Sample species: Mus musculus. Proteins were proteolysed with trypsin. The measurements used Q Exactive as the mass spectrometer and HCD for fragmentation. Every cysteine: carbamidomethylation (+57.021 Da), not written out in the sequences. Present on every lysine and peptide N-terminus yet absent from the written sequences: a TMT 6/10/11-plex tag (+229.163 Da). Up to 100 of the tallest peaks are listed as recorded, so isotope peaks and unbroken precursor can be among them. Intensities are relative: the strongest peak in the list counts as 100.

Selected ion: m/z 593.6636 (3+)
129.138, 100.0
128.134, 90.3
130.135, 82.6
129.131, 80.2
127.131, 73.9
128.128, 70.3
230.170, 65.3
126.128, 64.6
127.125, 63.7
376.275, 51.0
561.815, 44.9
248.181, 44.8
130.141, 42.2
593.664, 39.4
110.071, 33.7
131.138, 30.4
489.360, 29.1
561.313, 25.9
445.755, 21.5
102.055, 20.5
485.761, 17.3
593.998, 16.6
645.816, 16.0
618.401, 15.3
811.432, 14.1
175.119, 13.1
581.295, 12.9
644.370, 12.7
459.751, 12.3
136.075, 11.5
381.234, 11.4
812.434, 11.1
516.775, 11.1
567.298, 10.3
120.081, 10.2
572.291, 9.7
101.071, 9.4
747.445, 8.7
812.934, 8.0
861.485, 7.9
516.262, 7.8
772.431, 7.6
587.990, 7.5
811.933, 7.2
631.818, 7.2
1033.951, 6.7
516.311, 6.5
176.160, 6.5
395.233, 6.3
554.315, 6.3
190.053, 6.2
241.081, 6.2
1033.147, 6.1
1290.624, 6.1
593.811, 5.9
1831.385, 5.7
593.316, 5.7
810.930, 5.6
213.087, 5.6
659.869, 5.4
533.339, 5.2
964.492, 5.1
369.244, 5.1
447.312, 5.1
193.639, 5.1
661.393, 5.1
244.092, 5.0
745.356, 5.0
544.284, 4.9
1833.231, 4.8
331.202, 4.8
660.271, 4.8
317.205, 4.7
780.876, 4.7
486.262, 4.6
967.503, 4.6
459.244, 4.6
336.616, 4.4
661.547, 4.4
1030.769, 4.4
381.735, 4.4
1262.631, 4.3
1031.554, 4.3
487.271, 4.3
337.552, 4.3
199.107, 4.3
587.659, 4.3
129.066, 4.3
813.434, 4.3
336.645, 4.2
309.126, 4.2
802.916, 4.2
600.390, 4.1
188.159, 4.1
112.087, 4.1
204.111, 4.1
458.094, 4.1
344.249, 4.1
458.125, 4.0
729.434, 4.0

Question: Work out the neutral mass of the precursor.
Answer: (m/z − 1.00728) × 3 = 1777.969 Da.

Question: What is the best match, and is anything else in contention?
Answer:
1. RFQQENEELK (99%)

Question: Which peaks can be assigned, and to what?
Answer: 376.28 y1, 489.36 y2, 618.40 y3, 747.45 y4, 861.49 y5, 193.64 b1 2+, 533.34 b2, 661.39 b3, 331.20 b3 2+, 395.23 b4 2+, 459.75 b5 2+, 516.78 b6 2+, 581.30 b7 2+, 1290.62 b8, 645.82 b8 2+, 600.39 y3-H2O, 729.43 y4-H2O, 516.31 b2-NH3, 644.37 b3-NH3, 772.43 b4-NH3, 572.29 b7-H2O 2+, 1262.63 a8, 587.66 p-H2O 3+, 587.99 p-NH3 3+, 593.66 p 3+, 101.07 Imm-Q, 102.06 Imm-E, 112.09 Imm-R-NH3, 120.08 Imm-F, 230.17 intact tag, 126.13 reporter, 127.13 reporter, 127.13 reporter, 128.13 reporter, 128.13 reporter, 129.13 reporter, 129.14 reporter, 130.14 reporter, 130.14 reporter, 131.14 reporter, 594.00 p 3+ isotope